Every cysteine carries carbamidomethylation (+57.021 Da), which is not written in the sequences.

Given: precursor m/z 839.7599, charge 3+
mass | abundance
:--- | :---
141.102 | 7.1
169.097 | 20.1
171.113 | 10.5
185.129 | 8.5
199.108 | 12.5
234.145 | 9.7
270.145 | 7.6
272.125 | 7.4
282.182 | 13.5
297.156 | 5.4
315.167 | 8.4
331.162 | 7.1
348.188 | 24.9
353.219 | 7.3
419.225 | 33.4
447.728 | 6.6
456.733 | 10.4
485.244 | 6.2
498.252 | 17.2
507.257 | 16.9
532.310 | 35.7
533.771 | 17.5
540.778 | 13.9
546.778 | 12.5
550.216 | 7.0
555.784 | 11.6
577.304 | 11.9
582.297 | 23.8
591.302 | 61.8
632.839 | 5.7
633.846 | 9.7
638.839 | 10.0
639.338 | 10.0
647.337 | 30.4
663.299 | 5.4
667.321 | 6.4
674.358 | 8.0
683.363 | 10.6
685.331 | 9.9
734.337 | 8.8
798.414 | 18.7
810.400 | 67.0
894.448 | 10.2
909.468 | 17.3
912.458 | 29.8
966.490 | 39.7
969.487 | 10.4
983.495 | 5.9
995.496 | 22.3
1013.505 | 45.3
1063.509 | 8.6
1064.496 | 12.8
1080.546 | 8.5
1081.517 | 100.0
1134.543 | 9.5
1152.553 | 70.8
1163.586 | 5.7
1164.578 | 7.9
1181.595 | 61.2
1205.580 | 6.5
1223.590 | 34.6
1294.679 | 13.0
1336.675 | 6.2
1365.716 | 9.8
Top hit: TPTTFHLNTPALAAN(+0.98)GVYDLANSK
Estimated probability: 0.99
Modified residues: deamidation on N15
Monoisotopic mass: 2516.2547 Da
Stretches of unproven order: T1-P2, T3-H6, S23-K24
What each peak is: 141.102 [int. PA-CO], 169.097 [int. PA], 171.113 [a2], 185.129 [int. AL], 199.108 [b2], 234.145 [y2], 270.145 [int. TPA], 272.125 [int. N(+0.98)GV], 282.182 [int. PAL], 315.167 [y6-H2O^2], 331.162 [y3-NH3], 348.188 [y3], 353.219 [int. PALA], 419.225 [y4], 447.728 [b8-H2O^2], 456.733 [b8^2], 498.252 [b9-H2O^2], 507.257 [b9^2], 532.310 [y5], 546.778 [b10-H2O^2], 555.784 [b10^2], 582.297 [b11-H2O^2], 591.302 [b11^2], 638.839 [b12-H2O^2], 639.338 [b12-H2O^2 iso1], 647.337 [y6], 667.321 [b6-H2O], 674.358 [b13-H2O^2], 683.363 [b13^2], 685.331 [b6], 798.414 [b7], 810.400 [y7], 894.448 [b8-H2O], 909.468 [y8], 912.458 [b8], 966.490 [y9], 995.496 [b9-H2O], 1013.505 [b9], 1063.509 [y10-H2O], 1064.496 [y10-NH3], 1081.517 [y10], 1134.543 [y11-H2O], 1152.553 [y11], 1163.586 [b11-H2O], 1164.578 [b11-NH3], 1181.595 [b11], 1205.580 [y12-H2O], 1223.590 [y12], 1294.679 [b12], 1336.675 [y13], 1365.716 [b13]

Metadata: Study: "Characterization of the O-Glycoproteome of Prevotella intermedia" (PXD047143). The origin of the sample is Prevotella intermedia ATCC 25611 = DSM 20706. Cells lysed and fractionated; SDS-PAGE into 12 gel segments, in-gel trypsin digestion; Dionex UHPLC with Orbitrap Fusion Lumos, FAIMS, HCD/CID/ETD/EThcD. Recorded for this sample: strain: ATCC 25611. Protein cleavage by trypsin. Data were collected on Orbitrap Fusion Lumos.